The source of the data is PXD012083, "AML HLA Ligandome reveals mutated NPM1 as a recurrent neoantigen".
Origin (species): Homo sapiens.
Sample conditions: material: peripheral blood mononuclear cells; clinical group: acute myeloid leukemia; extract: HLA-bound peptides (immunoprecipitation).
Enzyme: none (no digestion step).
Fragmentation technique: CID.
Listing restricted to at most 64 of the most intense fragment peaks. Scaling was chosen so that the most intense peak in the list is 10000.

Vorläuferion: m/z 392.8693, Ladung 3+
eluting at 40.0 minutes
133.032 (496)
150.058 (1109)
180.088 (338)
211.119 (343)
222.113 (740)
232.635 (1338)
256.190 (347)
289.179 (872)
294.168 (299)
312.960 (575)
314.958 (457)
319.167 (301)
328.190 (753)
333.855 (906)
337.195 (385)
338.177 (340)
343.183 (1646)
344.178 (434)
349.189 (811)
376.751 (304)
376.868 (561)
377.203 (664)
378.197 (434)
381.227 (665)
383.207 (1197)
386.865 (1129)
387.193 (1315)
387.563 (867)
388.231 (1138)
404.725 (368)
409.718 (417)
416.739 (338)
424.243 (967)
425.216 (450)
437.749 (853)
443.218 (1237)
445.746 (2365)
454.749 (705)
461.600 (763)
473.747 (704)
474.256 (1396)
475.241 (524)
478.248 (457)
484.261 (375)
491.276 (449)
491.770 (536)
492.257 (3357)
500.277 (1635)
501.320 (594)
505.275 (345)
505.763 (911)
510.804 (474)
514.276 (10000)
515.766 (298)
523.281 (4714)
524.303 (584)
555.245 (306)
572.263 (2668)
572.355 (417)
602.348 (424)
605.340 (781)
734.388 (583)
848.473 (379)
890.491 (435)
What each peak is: y1 +M = 150.06, y3 +RH = 443.22, y3^2+ = 222.11, y4 +E = 572.26, b4 = 492.26, b5 +L = 605.34, b6 +E = 734.39, b7 +R = 890.49, b7^2+ = 445.75, b8^2+ +H = 514.28, b2-NH3 = 211.12, b5-H2O^2+ = 294.17, b8-H2O^2+ = 505.28, b8-NH3^2+ = 505.76, prec-H2O^3+ = 386.87, prec-NH3^3+ = 387.19
Best hit: ARTYLERHM, 99%
PTMs: none
Monoisotopic mass: 1175.5870 Da
Backbone bonds with an ion: 5 of 8
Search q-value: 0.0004
From protein: Proteasome subunit alpha type-1 (PSMA1, P25786)
Protein's organism: Homo sapiens